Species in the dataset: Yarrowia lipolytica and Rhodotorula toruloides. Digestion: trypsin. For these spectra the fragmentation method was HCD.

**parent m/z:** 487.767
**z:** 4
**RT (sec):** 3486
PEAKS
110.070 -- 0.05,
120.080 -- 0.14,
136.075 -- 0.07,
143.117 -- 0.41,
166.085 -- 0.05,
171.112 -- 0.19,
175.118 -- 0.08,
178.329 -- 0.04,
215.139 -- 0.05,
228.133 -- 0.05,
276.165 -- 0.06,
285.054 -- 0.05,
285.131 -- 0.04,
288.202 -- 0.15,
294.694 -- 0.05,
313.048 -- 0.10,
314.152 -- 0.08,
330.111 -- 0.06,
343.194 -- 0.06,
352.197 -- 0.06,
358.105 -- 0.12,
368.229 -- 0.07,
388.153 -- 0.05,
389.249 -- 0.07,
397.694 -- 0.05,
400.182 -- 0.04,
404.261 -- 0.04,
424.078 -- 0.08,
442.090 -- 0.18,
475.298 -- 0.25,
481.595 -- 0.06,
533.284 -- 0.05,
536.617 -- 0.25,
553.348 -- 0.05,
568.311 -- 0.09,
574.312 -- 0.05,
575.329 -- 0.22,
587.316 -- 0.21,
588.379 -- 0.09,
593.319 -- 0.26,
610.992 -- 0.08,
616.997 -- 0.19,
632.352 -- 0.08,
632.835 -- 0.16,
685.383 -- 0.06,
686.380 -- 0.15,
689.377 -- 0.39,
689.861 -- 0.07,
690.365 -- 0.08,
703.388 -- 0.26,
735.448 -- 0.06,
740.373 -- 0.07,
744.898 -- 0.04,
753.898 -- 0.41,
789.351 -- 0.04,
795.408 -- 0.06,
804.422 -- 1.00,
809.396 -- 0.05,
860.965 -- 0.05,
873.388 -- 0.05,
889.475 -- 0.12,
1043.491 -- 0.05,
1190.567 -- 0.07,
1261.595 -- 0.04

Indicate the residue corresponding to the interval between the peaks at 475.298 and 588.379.
Gap 113.081: leucine or isoleucine (L/I), residue mass 113.084.

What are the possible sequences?
VAGLTELEREDFIATRK 99%

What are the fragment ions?
- y13 2+, 804.422
- y12 2+, 753.898
- a2, 143.117
- y11 2+, 689.377
- y15 3+, 593.319
- y13 3+, 536.617
- y4, 475.298
- b2, 171.112
- y16 3+, 616.997
- y10 2+, 632.835
- imm F, 120.080
- y15 2+, 889.475
- y9 2+, 568.311
- y5, 588.379
- y6 2+, 368.229
- int AGLT, 343.194
- y6, 735.448
- y14 3+, 574.312
- y5 2+, 294.694
- b3, 228.133
- y14 2+, 860.965
- int LT, 215.139
- y12-H2O 2+, 744.898
- y3, 404.261

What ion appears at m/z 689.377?
The ion at m/z 689.377 is y11 2+, corresponding to the last 11 residues (LEREDFIATRK), charge 2+.

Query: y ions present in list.
y3, y4, y5, y6, y9, y10, y11, y12, y13, y14, y15 and y16.

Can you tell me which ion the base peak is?
It is y13 2+ at m/z 804.422: the last 13 residues (TELEREDFIATRK), charge 2+.

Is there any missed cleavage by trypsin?
2 missed, following R9 and R16.